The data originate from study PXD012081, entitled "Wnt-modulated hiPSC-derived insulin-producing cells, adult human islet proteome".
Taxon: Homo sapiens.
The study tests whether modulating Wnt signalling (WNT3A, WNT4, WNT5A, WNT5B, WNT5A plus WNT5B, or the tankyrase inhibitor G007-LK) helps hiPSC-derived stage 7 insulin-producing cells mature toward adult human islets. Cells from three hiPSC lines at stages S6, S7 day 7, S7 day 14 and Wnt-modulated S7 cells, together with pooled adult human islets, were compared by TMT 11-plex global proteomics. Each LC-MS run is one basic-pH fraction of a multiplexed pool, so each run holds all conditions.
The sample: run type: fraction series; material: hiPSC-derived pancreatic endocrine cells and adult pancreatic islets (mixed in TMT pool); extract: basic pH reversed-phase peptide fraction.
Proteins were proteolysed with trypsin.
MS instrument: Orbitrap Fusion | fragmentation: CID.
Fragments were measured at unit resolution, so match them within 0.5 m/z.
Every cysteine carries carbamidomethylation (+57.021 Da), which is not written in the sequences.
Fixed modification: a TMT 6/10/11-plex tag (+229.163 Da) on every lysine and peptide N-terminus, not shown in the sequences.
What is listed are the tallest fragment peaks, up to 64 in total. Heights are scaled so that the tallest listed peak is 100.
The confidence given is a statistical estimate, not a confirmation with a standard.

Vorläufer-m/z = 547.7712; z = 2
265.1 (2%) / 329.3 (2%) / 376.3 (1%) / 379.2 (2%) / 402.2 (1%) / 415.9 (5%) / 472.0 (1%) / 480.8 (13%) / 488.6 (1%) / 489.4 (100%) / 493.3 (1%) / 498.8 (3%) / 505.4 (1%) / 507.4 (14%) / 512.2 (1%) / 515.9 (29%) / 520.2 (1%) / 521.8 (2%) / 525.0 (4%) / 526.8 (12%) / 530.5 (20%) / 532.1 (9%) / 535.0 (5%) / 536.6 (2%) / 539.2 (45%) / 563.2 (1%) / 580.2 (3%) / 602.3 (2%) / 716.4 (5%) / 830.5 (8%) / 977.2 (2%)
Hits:
#1 VGESNNM[+15.9949]V (confidence 0.99)
Molecular formula: C41[13C]4H76N11[15N]O17S
Monoisotopic mass: 1093.5277 Da
Share of listed intensity explained: 22%
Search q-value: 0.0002
Protein's organism: Homo sapiens
Measured neutral mass: 1093.528 Da
Residues whose order the peaks leave open: V1-E3, M7-V8
Peak annotations: 265.1 = y2, 379.2 = y3, 580.2 = y5, 602.3 = b4, 716.4 = b5, 830.5 = b6, 539.2 = parent-H2O²⁺